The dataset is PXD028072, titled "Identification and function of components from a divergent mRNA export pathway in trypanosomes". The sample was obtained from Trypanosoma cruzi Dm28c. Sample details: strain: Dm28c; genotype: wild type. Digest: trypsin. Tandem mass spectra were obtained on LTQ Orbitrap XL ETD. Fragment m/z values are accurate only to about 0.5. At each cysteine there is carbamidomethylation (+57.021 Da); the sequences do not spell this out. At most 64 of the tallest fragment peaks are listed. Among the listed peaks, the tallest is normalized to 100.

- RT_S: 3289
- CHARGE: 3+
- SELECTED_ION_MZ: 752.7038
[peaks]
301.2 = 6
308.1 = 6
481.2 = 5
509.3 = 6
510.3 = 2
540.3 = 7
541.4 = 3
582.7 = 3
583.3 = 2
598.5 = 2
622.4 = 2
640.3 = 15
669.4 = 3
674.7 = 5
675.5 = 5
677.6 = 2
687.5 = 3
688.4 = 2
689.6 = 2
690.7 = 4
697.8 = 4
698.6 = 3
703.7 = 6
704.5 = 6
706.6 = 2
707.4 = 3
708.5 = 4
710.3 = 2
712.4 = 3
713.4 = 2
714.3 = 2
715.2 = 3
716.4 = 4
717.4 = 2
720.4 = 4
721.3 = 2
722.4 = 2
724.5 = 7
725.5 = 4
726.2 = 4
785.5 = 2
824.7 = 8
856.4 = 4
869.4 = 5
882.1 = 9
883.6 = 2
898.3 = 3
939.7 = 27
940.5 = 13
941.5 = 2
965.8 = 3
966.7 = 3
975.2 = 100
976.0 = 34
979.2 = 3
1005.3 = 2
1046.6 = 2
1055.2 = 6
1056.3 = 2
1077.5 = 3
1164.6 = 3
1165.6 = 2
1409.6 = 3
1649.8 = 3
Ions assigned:
ion	m/z
y3	301.2
b2	308.1
y6	540.3
y6 iso1	541.4
y7	669.4
y15 2+	724.5
y17 2+	824.7
y9	869.4
y18 2+	882.1
y19 2+	939.7
y10	940.5
y10 iso1	941.5
y20 2+	975.2
y21 2+	1055.2
y11	1077.5
y12	1164.6
y12 iso1	1165.6
Proposed sequence: FCADDSLVAISHASLEPAAPGK, 99%
Modified residues: only the fixed ones; Calculated mass: 2255.0892 Da; Protein match: Translation initiation factor (TCDM_05157, V5AZD7); Taxon: Trypanosoma cruzi; Precursor neutral mass: 2255.090 Da; Residues the ladder does not order: S6-L7, V8-I10, S14-L15, P17-A19, P20-K22